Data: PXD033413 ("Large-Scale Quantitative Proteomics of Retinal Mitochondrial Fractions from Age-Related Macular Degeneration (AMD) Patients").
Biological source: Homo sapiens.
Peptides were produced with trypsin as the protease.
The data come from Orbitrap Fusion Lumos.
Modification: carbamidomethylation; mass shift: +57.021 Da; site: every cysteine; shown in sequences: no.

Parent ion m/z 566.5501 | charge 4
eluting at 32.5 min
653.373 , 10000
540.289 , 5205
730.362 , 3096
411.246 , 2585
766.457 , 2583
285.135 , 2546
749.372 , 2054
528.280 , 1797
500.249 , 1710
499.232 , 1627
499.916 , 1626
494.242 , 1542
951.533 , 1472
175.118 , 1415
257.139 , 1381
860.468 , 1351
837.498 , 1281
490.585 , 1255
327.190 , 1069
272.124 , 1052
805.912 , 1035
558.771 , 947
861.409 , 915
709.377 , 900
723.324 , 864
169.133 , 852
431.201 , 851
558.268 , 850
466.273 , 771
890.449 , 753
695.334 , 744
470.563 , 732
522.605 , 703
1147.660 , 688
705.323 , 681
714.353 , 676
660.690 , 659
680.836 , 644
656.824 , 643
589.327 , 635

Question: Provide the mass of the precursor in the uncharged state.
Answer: By the relation M = (m/z − 1.00728) × 4, M is 2262.171 Da.

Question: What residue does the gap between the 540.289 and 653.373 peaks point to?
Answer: Difference 113.084, in line with leucine or isoleucine (L/I) (residue mass 113.084).

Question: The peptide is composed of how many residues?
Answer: It contains 19 residues.

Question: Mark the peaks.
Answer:
y1 175.118
y3 411.246
y4 540.289
y5 653.373
y5++ 327.190
y6 766.457
y7 837.498
y8 951.533
y10 1147.660
y18+++ 709.377
b2 285.135
b4 499.232
b6 723.324
b9++ 558.771
b11++ 656.824
b13++ 749.372
b13+++ 499.916
b14++ 805.912
a2 257.139
b13+++ iso1 500.249

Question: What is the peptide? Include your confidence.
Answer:
  HFVDSHHQKPVNAIIEHVR (confidence 0.99)

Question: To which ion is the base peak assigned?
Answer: m/z 653.373 is due to y5, that is, the last 5 residues (IEHVR), charge 1+.